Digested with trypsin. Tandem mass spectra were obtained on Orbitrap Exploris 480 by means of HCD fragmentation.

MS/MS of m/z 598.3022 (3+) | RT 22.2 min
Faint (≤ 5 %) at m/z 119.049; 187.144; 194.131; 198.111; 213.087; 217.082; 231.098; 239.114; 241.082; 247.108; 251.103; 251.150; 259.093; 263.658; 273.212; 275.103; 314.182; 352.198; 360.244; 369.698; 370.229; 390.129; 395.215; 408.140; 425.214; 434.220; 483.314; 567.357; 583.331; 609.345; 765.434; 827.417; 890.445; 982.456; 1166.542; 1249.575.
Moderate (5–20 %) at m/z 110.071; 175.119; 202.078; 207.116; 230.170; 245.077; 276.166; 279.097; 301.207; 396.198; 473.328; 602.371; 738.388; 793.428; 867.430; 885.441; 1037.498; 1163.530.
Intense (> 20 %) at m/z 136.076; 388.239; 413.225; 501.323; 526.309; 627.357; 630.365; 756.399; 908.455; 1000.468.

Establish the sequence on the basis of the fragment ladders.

The precursor has m/z 598.3022 and charge 3+, which gives a neutral mass of 1791.885 Da.

y ions: C-terminus first, starting mass water plus a proton (19.018):
y1 175.119: +156.101 = R
y2 276.166: +101.047 = T
y3 413.225: +137.059 = H
y4 526.309: +113.084 = L/I
y5 627.357: +101.048 = T
y6 756.399: +129.042 = E
y7 885.441: +129.042 = E
y8 1000.468: +115.027 = D
y9 1163.530: +163.062 = Y
Interval from the last y ion to the full peptide (MH+): 629.36 = an unassigned stretch

Beginning at a proton (1.007), read the b ions from the N-terminus:
b1 301.207: +300.200 = A with the terminal +229.16
b2 388.239: +87.032 = S
b3 501.323: +113.084 = L/I
b4 630.365: +129.042 = a mass that would fit E
b5 793.428: +163.063 = Y
b6 908.455: +115.027 = D
b7 1037.498: +129.043 = E
b8 1166.542: +129.044 = E

Reading, N- to C-terminus: [TMT6plex]-ASL[gap 129.042]YDEETLHTR (unresolved stretches are given as masses). Read L as L or I.

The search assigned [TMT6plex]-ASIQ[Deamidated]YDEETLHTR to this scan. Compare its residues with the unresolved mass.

Gap 129.042 -> Q[Deamidated] (129.043)
Total: 1791.884 Da calculated, 1791.885 Da from the precursor.

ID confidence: high
Ion assignments:
110.071,Imm-H
136.076,Imm-Y
175.119,y1
198.111,y3-H2O(2+)
207.116,y3(2+)
213.087,int ET-H2O
217.082,int DE-CO
230.170,cleaved tag
231.098,int ET
239.114,int HT
241.082,int EE-H2O
245.077,int DE
251.103,int YD-CO
251.150,int LH
259.093,int EE
263.658,y4(2+)
273.212,a1
276.166,y2
279.097,int YD
301.207,b1
314.182,y5(2+)
352.198,int TLH
360.244,a2
369.698,y6-H2O(2+)
370.229,b2-H2O
388.239,b2
395.215,y3-H2O
396.198,y3-NH3
408.140,int Q[Deamidated]YD
413.225,y3
434.220,y7-H2O(2+)
473.328,a3
483.314,b3-H2O
501.323,b3
526.309,y4
602.371,a4
609.345,y5-H2O
627.357,y5
630.365,b4
738.388,y6-H2O
756.399,y6
765.434,a5
793.428,b5
867.430,y7-H2O
885.441,y7
890.445,b6-H2O
908.455,b6
982.456,y8-H2O
1000.468,y8
1037.498,b7
1163.530,y9
1166.542,b8
1249.575,b9-H2O